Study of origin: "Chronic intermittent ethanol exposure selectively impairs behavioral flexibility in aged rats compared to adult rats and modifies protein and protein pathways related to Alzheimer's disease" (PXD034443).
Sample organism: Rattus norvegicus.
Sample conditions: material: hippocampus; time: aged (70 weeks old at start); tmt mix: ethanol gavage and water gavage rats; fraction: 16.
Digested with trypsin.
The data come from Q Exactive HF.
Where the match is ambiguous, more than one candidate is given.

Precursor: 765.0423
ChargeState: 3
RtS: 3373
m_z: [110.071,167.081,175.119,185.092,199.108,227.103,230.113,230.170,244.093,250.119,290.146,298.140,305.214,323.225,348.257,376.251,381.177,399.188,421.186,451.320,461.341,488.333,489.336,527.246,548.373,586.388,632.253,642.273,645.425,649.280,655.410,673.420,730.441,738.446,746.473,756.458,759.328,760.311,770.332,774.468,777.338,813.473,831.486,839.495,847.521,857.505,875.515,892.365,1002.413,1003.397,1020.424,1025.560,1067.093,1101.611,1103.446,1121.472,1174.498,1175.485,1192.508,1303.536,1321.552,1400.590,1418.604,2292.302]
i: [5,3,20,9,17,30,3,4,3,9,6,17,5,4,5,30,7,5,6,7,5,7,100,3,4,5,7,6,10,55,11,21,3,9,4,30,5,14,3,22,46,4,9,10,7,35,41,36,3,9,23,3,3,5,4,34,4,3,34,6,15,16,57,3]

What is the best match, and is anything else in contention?
[TMTpro]-ALPSTTPEATQDQPMMDR
How sure: 0.99

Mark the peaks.
167.081 = int PS-H2O, 175.119 = y1, 185.092 = int PS, 199.108 = int TP, 227.103 = int PE, 230.113 = int TQ, 244.093 = int QD, 290.146 = y2, 298.140 = int PEA, 305.214 = tag ion, 348.257 = a1, 376.251 = b1, 399.188 = int TPEA, 421.186 = y3, 461.341 = a2, 489.336 = b2, 527.246 = int PEATQ, 586.388 = b3, 632.253 = y5-NH3, 642.273 = int PEATQD, 645.425 = a4, 649.280 = y5, 655.410 = b4-H2O, 673.420 = b4, 746.473 = a5, 756.458 = b5-H2O, 759.328 = y6-H2O, 760.311 = y6-NH3, 774.468 = b5, 777.338 = y6, 847.521 = a6, 857.505 = b6-H2O, 875.515 = b6, 892.365 = y7, 1002.413 = y8-H2O, 1003.397 = y8-NH3, 1020.424 = y8, 1101.611 = b8, 1121.472 = y9, 1174.498 = y10-H2O, 1175.485 = y10-NH3, 1192.508 = y10, 1303.536 = y11-H2O, 1321.552 = y11, 1400.590 = y12-H2O, 1418.604 = y12